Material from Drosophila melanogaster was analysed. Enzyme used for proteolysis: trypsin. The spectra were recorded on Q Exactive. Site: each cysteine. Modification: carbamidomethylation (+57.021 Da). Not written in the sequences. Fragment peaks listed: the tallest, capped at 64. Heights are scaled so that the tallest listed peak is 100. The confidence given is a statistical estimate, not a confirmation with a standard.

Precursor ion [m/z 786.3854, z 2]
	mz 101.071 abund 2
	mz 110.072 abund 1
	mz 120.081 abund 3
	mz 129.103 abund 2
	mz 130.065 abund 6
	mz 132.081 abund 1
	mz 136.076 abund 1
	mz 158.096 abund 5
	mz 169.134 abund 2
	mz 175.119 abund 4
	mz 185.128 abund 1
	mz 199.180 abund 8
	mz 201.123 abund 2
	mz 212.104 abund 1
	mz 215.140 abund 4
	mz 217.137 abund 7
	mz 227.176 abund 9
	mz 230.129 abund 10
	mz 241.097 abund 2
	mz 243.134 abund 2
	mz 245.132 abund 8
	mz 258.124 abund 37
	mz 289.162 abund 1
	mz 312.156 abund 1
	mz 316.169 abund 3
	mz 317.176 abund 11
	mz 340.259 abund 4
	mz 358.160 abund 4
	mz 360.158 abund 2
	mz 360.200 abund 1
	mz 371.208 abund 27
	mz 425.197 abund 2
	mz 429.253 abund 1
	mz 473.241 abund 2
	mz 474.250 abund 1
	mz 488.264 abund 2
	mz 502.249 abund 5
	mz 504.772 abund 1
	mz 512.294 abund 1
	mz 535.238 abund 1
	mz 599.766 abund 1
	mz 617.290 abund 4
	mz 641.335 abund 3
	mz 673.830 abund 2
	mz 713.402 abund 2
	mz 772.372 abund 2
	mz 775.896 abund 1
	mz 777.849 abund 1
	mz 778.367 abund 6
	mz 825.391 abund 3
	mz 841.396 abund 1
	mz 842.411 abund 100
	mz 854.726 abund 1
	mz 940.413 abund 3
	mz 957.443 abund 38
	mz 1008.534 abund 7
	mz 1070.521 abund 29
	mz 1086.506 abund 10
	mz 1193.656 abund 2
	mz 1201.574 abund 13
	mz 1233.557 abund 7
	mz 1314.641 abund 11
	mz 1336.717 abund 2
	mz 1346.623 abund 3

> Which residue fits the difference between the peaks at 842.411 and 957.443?
The interval measures 115.032 and matches aspartate (D), residue mass 115.027.

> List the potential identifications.
WALMIDPQEQANR
Confidence in the match: high, 99%
Other candidates: none

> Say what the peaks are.
842.41 y7; 957.44 y8; 258.12 b2; 1070.52 y9; 371.21 b3; 1201.57 y10; 1314.64 y11; 230.13 a2; 245.13 LM internal; 217.14 LM-28 internal; 502.25 b4; 175.12 y1; 825.39 y7-17; 316.17 ALM internal; 940.41 y8-17; 473.24 LMID internal; 488.26 y4; 101.07 imm(Q); 360.16 MID internal; 360.20 y3; 474.25 a4; 185.13 AL internal; 429.25 ALMI internal; 289.16 y2